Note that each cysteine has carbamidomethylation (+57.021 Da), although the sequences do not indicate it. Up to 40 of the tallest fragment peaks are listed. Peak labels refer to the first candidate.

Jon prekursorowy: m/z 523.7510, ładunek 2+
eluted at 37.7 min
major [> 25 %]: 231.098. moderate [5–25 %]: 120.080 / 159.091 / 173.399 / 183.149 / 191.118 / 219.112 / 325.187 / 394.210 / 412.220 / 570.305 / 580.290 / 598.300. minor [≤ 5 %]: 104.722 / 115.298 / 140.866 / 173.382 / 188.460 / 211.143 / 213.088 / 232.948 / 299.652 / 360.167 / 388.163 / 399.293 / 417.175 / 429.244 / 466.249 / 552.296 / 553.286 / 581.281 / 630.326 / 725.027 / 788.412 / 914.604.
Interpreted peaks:
231.098 → y2 +PD
417.175 → y3 +W
219.112 → b2 +FA
429.244 → b4 +PI
630.326 → b6 +NS
213.088 → y2-H2O
191.118 → a2
183.149 → internal-PI-CO
211.143 → internal-PI
325.187 → internal-PIN
388.163 → internal-NSW
412.220 → internal-PINS
598.300 → internal-PINSW
120.080 → imm(F)
159.091 → imm(W)
Leading candidate: FAPINSWPD (0.98)
Mods: none; Chemical formula: C50H67N11O14; Theoretical neutral mass: 1045.4869 Da; Error: +0.5 ppm; Explained intensity: 69%; Backbone bonds with an ion: 4 of 8; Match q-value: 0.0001; Protein's organism: Ferrimicrobium acidiphilum; Specificity: one end was not made by the enzyme

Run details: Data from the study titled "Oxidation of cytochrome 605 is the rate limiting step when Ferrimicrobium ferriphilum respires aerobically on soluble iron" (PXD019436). Taxonomy: Ferrimicrobium acidiphilum DSM 19497. Experimental condition: run type: fraction series; strain: DSM 19497; material: cells; fraction: basic reverse phase fraction 10. Enzyme: trypsin. The mass spectrometer used was Orbitrap Fusion, with HCD as the fragmentation method.